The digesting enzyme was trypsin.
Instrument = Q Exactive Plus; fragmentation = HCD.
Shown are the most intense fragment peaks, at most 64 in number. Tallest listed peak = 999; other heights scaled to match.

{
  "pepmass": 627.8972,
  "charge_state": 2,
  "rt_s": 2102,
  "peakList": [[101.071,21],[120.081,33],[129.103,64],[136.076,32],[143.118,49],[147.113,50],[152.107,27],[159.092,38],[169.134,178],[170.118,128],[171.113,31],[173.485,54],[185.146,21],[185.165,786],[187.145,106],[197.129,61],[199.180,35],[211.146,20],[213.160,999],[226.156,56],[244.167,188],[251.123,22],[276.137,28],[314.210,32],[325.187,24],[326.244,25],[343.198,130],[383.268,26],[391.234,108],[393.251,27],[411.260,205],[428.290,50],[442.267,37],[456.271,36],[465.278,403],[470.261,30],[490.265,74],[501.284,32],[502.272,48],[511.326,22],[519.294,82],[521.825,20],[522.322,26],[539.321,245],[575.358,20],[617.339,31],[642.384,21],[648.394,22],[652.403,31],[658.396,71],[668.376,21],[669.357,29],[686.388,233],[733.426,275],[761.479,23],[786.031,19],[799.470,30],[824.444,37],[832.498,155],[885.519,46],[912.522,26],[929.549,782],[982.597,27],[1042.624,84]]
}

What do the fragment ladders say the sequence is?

The precursor, m/z 627.8972 with charge state 2+, has neutral mass 1253.780 Da.

Stepping through the y ions from the C-terminus, beginning from water plus a proton (19.018):
y1 147.113: +128.095 = K
y2 244.167: +97.054 = P
y3 391.234: +147.067 = F
y4 519.294: +128.060 = Q
y ion 733.426: +214.132 = a gap that could be L/I + T
y ion 832.498: +99.072 = V
y ion 929.549: +97.051 = P
y ion 1042.624: +113.075 = L/I
From the last y ion to the intact peptide (MH+): 212.16 = a gap that could be L/I + V

b ladder, starting at 1.007 for a proton, read from the N-terminus:
b2 213.160: +212.153 = a gap that could be L/I + V
b3 326.244: +113.084 = L/I

That gives <gap 212.153>LPV<gap 214.132>QFPK; these steps do not settle the rest. Read L as L or I.

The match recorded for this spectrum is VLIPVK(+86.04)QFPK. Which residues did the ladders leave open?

212.153 = VL (calculated 212.152)
214.132 = K(+86.04) (calculated 214.132)
Peptide mass: 1253.775 Da (calculated).

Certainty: 0.90
Identified fragments:
mz,ion
147.113,y1+
244.167,y2+
391.234,y3+
519.294,y4+
733.426,y5+
832.498,y6+
929.549,y7+
465.278,y7++
1042.624,y8+
521.825,y8++
213.160,b2+
326.244,b3+
129.103,y1-H2O+
226.156,y2-H2O+
501.284,y4-H2O+
502.272,y4-NH3+
912.522,y7-NH3+
185.165,a2+
169.134,internal PV-CO
197.129,internal PV
211.146,internal IP
276.137,internal QF
314.210,internal VK(+86.04)
343.198,internal K(+86.04)Q
411.260,internal PVK(+86.04)
442.267,internal VK(+86.04)Q
490.265,internal K(+86.04)QF
539.321,internal PVK(+86.04)Q
686.388,internal PVK(+86.04)QF
101.071,imm Q
120.081,imm F